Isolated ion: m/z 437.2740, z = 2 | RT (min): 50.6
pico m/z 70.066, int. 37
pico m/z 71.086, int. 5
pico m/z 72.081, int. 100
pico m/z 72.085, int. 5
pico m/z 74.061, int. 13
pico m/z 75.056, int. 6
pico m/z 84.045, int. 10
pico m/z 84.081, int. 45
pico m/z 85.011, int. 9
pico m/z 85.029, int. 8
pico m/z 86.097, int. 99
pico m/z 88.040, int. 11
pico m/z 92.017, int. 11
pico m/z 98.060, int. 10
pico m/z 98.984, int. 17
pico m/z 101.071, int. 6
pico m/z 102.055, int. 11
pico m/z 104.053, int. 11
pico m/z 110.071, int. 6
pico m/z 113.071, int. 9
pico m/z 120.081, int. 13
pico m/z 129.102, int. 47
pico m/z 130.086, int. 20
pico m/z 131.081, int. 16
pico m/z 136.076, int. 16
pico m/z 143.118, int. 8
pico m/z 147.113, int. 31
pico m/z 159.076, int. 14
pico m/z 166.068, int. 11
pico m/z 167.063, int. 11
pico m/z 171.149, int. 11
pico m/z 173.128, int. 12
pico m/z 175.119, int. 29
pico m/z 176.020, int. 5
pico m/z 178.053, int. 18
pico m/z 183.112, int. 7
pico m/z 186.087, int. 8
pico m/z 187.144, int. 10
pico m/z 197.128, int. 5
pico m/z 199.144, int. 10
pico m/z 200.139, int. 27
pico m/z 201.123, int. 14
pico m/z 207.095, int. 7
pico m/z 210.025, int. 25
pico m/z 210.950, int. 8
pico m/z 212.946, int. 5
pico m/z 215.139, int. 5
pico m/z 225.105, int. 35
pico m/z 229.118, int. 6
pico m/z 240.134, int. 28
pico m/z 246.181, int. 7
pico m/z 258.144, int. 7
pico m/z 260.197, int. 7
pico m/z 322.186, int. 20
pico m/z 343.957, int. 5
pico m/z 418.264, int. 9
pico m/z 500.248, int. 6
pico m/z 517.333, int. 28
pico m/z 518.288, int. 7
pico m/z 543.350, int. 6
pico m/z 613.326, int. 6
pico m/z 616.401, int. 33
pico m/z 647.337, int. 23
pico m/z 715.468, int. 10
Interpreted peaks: 72.08 imm V; 86.10 imm L/I; 129.10 y1-H2O; 84.08 imm K-NH3; 616.40 y6; 147.11 y1; 240.13 b3-H2O; 517.33 y5; 130.09 y1-NH3; 131.08 a2; 201.12 y4-NH3²⁺; 159.08 b2; 74.06 imm T; 715.47 y7; 418.26 y4; 258.14 b3; 260.20 y2
Best candidate: GTVVVGTIK
Reliability: very strong, 99%
Modifications: none
Molecular formula: C39H72N10O12
Share of listed intensity explained: 49%
Organism: Drosophila melanogaster

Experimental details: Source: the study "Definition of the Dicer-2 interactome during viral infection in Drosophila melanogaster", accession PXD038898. Sample organism: Drosophila melanogaster. Sample conditions: material: whole adult flies; extract: anti-GFP immunoprecipitate. Enzyme used for proteolysis: trypsin. MS used: Q Exactive.